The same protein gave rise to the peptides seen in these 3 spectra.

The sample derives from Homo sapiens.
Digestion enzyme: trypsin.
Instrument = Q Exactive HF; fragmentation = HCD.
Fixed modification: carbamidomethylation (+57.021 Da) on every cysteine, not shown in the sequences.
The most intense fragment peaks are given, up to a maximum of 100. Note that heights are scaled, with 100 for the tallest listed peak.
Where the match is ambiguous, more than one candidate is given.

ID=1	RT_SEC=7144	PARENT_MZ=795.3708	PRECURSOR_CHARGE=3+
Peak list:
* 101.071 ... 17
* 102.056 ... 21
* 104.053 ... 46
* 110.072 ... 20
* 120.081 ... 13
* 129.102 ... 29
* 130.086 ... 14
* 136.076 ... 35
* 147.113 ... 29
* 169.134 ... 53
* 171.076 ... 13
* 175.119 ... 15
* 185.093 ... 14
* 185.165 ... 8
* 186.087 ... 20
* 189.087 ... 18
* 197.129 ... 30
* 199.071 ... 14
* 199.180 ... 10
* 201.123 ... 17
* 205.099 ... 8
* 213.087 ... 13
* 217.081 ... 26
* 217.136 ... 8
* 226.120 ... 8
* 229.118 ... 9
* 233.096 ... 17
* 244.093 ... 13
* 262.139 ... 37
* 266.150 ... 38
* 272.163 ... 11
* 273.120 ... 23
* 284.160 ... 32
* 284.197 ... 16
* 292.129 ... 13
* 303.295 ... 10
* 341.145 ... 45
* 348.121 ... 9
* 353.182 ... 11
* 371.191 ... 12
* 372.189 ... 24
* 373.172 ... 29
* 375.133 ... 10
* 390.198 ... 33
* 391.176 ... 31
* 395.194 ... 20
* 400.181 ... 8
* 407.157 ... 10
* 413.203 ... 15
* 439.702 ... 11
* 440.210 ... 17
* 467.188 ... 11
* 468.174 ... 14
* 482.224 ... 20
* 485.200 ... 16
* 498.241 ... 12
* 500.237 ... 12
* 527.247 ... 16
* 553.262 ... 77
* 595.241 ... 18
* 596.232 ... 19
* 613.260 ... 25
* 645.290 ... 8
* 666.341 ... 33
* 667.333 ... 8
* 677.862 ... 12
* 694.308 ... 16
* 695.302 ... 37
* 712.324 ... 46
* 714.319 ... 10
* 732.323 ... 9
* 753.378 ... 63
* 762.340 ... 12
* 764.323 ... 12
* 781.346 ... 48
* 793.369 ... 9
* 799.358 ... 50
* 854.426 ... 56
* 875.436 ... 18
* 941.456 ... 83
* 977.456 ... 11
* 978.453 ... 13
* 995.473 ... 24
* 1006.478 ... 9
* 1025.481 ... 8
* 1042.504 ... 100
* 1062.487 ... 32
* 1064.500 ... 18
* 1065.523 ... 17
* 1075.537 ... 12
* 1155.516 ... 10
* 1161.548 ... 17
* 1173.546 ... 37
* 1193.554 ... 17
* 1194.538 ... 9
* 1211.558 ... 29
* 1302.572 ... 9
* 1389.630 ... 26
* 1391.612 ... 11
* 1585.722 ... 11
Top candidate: QGSPDQVSPVSEMTSTSLYQDK
Confidence: 99%
Annotated peaks:
mz,ion
147.113,y1
262.139,y2
390.198,y3
553.262,y4
666.341,y5
753.378,y6
854.426,y7
941.456,y8
1042.504,y9
1173.546,y10
1302.572,y11
1389.630,y12
695.302,y12(2+)
1585.722,y14
793.369,y14(2+)
186.087,b2
273.120,b3
485.200,b5
613.260,b6
712.324,b7
799.358,b8
995.473,b10
1211.558,b12
129.102,y1-18
130.086,y1-17
372.189,y3-18
373.172,y3-17
1025.481,y9-17
1155.516,y10-18
467.188,b5-18
468.174,b5-17
595.241,b6-18
596.232,b6-17
694.308,b7-18
781.346,b8-18
977.456,b10-18
978.453,b10-17
1064.500,b11-18
1193.554,b12-18
1194.538,b12-17
101.071,a1
169.134,PV-28 internal
171.076,TS-18 internal
185.093,SP internal
189.087,TS internal
197.129,PV internal
199.071,SE-18 internal
201.123,SL internal
205.099,MT-28 internal
213.087,PD internal
217.081,SE internal
233.096,MT internal
244.093,DQ internal
266.150,VSP-18 internal
284.160,VSP internal
292.129,YQ internal
341.145,PDQ internal
348.121,SEM internal
371.191,SPVS internal
407.157,YQD internal
413.203,PVSE internal
527.247,PDQVS internal
645.290,PVSEMT internal
102.056,Imm-E
104.053,Imm-M
136.076,Imm-Y

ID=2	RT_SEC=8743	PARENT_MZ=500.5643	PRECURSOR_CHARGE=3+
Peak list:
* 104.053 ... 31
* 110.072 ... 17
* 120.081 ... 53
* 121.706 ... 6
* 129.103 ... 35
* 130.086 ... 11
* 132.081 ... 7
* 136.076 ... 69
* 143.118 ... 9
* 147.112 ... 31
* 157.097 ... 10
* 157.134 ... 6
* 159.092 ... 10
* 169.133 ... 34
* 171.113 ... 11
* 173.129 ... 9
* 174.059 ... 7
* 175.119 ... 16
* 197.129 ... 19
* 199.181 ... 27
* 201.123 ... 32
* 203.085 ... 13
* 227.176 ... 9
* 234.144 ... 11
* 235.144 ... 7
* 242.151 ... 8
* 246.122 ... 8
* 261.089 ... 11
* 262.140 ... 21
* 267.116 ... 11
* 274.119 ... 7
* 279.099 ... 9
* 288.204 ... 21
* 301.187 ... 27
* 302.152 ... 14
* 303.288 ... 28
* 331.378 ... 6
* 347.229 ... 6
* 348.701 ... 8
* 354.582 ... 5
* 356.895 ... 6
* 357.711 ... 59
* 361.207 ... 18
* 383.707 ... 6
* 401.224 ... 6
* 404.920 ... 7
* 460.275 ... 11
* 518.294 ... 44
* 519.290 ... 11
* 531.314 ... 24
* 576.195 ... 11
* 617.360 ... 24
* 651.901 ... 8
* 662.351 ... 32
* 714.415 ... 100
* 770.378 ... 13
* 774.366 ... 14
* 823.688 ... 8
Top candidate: MEAEDYVMAVVDK
Confidence: 99%
Annotated peaks:
mz,ion
147.112,y1
262.140,y2
361.207,y3
460.275,y4
531.314,y5
662.351,y6
261.089,b2
576.195,b5
129.103,y1-18
130.086,y1-17
302.152,VMA internal
104.053,Imm-M
136.076,Imm-Y

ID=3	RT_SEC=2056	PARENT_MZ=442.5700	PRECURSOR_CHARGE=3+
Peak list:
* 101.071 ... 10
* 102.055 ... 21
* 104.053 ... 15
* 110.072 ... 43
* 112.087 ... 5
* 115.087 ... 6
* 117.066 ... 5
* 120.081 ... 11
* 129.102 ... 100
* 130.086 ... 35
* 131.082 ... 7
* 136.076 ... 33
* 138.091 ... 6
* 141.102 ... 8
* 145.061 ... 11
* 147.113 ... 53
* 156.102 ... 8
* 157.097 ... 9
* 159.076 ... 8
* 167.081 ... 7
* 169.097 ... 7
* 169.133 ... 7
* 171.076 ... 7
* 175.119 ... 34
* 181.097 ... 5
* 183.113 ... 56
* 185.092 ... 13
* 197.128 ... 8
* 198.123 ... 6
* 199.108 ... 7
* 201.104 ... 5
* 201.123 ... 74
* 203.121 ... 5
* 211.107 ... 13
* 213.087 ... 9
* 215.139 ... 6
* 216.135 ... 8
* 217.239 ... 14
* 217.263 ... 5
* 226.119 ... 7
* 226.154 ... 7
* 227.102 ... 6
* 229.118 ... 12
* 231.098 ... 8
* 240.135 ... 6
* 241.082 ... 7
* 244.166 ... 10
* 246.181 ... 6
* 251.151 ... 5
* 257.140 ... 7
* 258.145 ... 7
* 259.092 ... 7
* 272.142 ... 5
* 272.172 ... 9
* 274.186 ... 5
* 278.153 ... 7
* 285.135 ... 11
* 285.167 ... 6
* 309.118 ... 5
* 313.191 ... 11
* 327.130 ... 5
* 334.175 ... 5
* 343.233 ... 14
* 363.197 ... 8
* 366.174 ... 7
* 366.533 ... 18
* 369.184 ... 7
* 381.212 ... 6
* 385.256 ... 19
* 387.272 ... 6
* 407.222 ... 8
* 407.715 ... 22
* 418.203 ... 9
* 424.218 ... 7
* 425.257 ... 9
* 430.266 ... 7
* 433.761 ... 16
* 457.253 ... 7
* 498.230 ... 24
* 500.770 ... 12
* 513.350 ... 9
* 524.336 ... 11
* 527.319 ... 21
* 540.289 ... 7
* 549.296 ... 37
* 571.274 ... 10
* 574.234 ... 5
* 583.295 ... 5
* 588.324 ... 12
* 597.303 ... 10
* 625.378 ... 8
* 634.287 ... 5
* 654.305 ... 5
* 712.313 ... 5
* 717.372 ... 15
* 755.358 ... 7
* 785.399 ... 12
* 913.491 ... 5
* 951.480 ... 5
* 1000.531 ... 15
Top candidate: EVPSKEEPSPVK
Confidence: 99%
Annotated peaks:
mz,ion
147.113,y1
246.181,y2
343.233,y3
430.266,y4
527.319,y5
785.399,y7
913.491,y8
457.253,y8(2+)
1000.531,y9
500.770,y9(2+)
549.296,y10(2+)
366.533,y10(3+)
229.118,b2
129.102,y1-18
130.086,y1-17
540.289,y10-18(2+)
211.107,b2-18
102.055,a1
201.123,a2
381.212,PSPV internal
571.274,PSKEE internal

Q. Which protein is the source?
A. Microtubule-associated protein 1B (MAP1B, P46821).